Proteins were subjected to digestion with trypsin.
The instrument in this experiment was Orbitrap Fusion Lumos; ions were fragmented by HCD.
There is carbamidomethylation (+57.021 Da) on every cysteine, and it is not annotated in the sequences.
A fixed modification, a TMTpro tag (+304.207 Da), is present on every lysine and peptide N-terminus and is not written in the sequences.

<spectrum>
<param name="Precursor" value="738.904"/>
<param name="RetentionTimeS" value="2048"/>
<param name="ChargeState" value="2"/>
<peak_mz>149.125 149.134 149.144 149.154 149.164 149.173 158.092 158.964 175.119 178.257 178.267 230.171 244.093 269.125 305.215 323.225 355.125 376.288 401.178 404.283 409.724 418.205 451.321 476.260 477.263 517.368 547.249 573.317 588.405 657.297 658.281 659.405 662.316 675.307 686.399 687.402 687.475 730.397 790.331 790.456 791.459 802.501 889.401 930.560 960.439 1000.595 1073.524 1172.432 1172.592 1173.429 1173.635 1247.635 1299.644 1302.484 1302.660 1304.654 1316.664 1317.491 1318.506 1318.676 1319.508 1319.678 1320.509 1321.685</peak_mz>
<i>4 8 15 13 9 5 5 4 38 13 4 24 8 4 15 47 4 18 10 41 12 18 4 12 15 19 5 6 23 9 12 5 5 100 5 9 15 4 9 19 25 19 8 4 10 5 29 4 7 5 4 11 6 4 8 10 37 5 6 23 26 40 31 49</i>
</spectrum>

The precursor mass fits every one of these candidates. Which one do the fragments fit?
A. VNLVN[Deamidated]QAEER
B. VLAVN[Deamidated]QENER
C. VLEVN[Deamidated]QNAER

Candidate B: VLAVN[Deamidated]QENER. The b and y ion matches total 4 for A, 15 for B and 6 for C.

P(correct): 99%
Peak assignments: 158.09: y1-NH3 | 175.12: y1 | 244.09: int(N[Deamidated]Q) | 305.22: whole tag | 376.29: a1 | 401.18: y3-NH3 | 404.28: b1 | 418.21: y3 | 517.37: b2 | 547.25: y4 | 588.41: b3 | 657.30: y5-H2O | 658.28: y5-NH3 | 675.31: y5 | 687.48: b4 | 730.40: prec-NH3 2+ | 790.33: y6 | 802.50: b5 | 889.40: y7 | 930.56: b6 | 960.44: y8 | 1073.52: y9 | 1173.64: b8